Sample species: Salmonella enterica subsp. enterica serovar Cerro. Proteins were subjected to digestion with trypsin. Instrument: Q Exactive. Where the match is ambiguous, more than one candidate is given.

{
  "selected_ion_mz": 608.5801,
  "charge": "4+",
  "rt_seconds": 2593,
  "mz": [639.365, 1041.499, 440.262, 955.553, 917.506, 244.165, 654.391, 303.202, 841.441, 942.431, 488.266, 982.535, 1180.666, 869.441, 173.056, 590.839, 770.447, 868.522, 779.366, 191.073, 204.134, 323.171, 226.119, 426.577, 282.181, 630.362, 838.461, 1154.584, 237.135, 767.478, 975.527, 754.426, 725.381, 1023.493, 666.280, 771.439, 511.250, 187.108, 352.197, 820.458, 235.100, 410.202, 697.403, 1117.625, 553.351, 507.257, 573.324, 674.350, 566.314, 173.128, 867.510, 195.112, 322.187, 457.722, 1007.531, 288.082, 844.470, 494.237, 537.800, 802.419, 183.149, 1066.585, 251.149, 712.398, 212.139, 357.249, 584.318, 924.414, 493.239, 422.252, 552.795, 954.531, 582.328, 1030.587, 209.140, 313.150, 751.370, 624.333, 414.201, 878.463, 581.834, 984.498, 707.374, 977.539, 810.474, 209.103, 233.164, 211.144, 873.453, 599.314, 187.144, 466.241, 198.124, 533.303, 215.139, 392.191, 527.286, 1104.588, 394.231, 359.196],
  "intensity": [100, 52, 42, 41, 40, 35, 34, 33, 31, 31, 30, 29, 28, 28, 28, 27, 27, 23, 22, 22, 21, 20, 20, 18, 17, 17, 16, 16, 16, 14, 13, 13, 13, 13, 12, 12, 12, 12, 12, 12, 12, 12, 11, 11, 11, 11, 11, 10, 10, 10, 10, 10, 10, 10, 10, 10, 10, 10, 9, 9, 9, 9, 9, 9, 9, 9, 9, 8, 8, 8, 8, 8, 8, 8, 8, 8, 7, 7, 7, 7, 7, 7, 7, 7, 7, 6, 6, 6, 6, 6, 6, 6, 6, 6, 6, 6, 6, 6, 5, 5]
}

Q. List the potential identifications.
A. GDDGLAHLYVLPPQSTLTIHVGK (confidence 99%)

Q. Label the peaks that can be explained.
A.
m/z 639.365: y(12) 2+
m/z 1041.499: b(10)
m/z 440.262: y(4)
m/z 955.553: y(9)
m/z 654.391: y(6)
m/z 303.202: y(3)
m/z 942.431: b(9)
m/z 1180.666: y(11)
m/z 173.056: b(2)
m/z 590.839: y(11) 2+
m/z 868.522: y(8)
m/z 779.366: b(8)
m/z 204.134: y(2)
m/z 323.171: internal PPQ
m/z 226.119: internal PQ
m/z 426.577: y(12) 3+
m/z 630.362: y(12)-H2O 2+
m/z 1154.584: b(11)
m/z 237.135: internal HV
m/z 767.478: y(7)
m/z 1023.493: b(10)-H2O
m/z 666.280: b(7)
m/z 511.250: internal PPQST
m/z 187.108: y(2)-NH3
m/z 352.197: internal TIH
m/z 410.202: internal PPQS
m/z 553.351: y(5)
m/z 195.112: internal PP
m/z 322.187: internal LAH
m/z 288.082: b(3)
m/z 183.149: internal LP-CO
m/z 1066.585: y(10)-NH3
m/z 251.149: internal HL
m/z 924.414: b(9)-H2O
m/z 422.252: y(4)-H2O
m/z 582.328: y(11)-NH3 2+
m/z 209.140: internal HV-CO
m/z 313.150: internal PQS
m/z 751.370: a(8)
m/z 624.333: internal PPQSTL
m/z 414.201: internal PQST
m/z 581.834: y(11)-H2O 2+
m/z 209.103: internal AH
m/z 211.144: internal LP
m/z 187.144: internal TL-CO
m/z 198.124: internal PQ-CO
m/z 533.303: y(10)-H2O 2+
m/z 215.139: internal TL
m/z 527.286: internal PQSTL
m/z 394.231: y(11) 3+

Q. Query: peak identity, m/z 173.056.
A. That's b(2) at m/z 173.056, in other words the first 2 residues (GD), charge 1+.